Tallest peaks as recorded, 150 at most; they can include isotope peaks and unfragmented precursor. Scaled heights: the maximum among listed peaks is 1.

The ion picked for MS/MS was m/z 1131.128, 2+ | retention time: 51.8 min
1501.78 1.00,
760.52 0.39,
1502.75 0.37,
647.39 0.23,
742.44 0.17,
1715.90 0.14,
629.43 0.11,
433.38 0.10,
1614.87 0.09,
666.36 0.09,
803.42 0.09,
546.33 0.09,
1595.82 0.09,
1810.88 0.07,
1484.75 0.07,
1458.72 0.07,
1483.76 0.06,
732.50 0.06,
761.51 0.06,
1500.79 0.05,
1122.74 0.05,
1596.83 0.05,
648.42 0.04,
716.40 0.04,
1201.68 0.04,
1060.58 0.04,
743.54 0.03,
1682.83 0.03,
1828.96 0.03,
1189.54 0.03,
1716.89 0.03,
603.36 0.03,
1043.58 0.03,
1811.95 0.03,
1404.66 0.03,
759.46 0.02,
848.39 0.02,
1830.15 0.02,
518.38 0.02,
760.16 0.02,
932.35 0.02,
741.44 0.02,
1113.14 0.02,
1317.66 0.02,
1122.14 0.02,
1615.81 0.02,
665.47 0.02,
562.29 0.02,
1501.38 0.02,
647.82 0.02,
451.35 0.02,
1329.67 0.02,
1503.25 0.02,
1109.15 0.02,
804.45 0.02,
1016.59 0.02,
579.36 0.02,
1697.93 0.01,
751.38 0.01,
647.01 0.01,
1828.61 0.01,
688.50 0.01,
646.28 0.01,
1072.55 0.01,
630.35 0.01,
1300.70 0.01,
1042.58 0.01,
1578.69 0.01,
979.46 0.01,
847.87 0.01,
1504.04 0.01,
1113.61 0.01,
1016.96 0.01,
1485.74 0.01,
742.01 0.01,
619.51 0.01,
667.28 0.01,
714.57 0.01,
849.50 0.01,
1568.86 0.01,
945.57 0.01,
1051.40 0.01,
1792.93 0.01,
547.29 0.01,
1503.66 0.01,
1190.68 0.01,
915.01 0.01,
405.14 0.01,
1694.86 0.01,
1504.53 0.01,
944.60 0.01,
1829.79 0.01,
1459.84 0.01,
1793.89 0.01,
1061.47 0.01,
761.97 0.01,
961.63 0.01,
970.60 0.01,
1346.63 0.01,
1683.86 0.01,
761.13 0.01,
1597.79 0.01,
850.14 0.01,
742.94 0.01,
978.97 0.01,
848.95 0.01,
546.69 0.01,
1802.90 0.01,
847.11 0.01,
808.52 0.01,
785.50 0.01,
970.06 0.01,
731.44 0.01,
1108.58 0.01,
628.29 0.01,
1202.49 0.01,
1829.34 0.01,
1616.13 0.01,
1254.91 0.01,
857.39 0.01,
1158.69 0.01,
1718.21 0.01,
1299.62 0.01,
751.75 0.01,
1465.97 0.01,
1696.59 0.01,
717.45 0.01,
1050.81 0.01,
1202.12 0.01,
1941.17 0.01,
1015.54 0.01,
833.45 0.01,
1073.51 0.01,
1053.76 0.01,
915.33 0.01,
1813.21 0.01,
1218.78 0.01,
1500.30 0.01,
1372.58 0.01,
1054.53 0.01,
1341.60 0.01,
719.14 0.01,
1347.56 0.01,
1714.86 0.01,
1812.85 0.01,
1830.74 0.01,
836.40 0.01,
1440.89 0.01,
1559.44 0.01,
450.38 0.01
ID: [TMTpro]-QITIPSQEQEHSQK[TMTpro] (confident)
Chemical formula: C85[13C]14H163N23[15N]4O32 | Calculated monoisotopic mass: 2260.2309 Da | Intensity explained: 72% | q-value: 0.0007 | Measured neutral mass: 2260.241 Da | Residues the ladder does not order: S6-Q7, Q9-E10
Matched peaks:
y10+	1501.78
b4+	760.52
y10+ isotope	1502.75
b3+	647.39
b4-H2O+	742.44
y12+	1715.90
b3-H2O+	629.43
b1+ or y1-H2O+	433.38
y11+	1614.87
y3+	666.36
y4+	803.42
b2+	546.33
b11+	1595.82
b13+	1810.88
y10-NH3+	1484.75
b10+	1458.72
y10-H2O+	1483.76
a4+	732.50
b8+	1201.68
y6+	1060.58
b12+	1682.83
y13+	1828.96
y7+	1189.54
y12+ isotope	1716.89
y6-NH3+	1043.58
y9+	1404.66
a2+	518.38
y11+ isotope	1615.81
y4+ isotope	804.45
y10-NH3+ isotope	1485.74
y3+ isotope	667.28
y7+ isotope	1190.68
b10+ isotope	1459.84
y6+ isotope	1061.47
b12+ isotope	1683.86

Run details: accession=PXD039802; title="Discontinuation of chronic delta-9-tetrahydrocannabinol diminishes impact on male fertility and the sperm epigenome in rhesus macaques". This sample is of Macaca mulatta origin. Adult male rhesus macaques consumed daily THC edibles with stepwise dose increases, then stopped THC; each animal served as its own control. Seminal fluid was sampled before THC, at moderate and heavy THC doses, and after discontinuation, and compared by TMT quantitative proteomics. Digestion was done with trypsin. Acquired on Orbitrap Fusion. Fragment masses are of low resolution, good to about 0.5 m/z.